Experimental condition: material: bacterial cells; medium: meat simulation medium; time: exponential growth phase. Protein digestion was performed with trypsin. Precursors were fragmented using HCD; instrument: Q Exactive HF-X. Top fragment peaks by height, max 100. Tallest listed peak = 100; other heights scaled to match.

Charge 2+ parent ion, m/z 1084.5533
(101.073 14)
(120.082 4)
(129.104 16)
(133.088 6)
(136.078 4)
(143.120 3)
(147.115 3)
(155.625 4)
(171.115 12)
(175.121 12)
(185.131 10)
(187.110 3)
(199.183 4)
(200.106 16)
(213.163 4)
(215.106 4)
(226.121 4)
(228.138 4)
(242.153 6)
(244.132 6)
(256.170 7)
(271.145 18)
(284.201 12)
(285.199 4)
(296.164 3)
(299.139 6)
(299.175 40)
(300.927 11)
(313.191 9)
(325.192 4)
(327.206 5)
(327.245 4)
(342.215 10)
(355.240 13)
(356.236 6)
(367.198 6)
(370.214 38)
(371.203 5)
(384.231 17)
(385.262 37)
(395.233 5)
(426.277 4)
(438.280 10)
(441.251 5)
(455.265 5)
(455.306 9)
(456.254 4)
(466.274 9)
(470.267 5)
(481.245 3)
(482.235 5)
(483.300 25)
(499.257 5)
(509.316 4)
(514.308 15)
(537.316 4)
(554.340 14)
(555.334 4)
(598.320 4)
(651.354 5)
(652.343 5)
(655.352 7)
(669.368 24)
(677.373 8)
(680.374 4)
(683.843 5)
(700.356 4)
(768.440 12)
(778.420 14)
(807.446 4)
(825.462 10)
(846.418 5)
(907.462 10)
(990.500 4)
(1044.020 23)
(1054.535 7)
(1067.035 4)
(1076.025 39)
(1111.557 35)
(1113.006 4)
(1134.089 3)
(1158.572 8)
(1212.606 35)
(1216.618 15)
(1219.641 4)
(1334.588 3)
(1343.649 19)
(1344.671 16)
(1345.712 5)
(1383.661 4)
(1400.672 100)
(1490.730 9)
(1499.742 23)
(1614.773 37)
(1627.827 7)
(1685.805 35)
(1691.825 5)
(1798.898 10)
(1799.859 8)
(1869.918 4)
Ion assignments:
- imm. Q, 101.073
- imm. F, 120.082
- imm. Y, 136.078
- a2, 143.120
- b2, 171.115
- y1, 175.121
- internal-AL, 185.131
- internal-DV-CO, 187.110
- internal-AQ, 200.106
- internal-DV, 215.106
- internal-ALA, 256.170
- internal-AQA, 271.145
- b3, 299.175
- internal-QAL, 313.191
- b4, 370.214
- internal-AQAL, 384.231
- y3, 385.262
- a5, 455.306
- b5-NH3, 466.274
- b5, 483.300
- y4, 514.308
- b6-NH3, 537.316
- b6, 554.340
- b7-H2O, 651.354
- b7-NH3, 652.343
- b7, 669.368
- y5, 677.373
- b8, 768.440
- y6, 778.420
- b9-H2O, 807.446
- b9, 825.462
- y7, 907.462
- y18-H2O 2+, 990.500
- y8, 1054.535
- y9, 1111.557
- y10, 1212.606
- y11, 1343.649
- y12, 1400.672
- y13, 1499.742
- y14, 1614.773
- y15, 1685.805
- y16, 1798.898
- y17, 1869.918
Call: VAQALADVGMTGFETYEPIR
Estimated confidence: very strong
Intensity explained: 65%
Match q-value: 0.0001
Source protein: Energizing coupling factor of ABC influx transporter (ATP-binding protein) (ecfA, A0A1D2KUQ9)
Protein positions: 123-142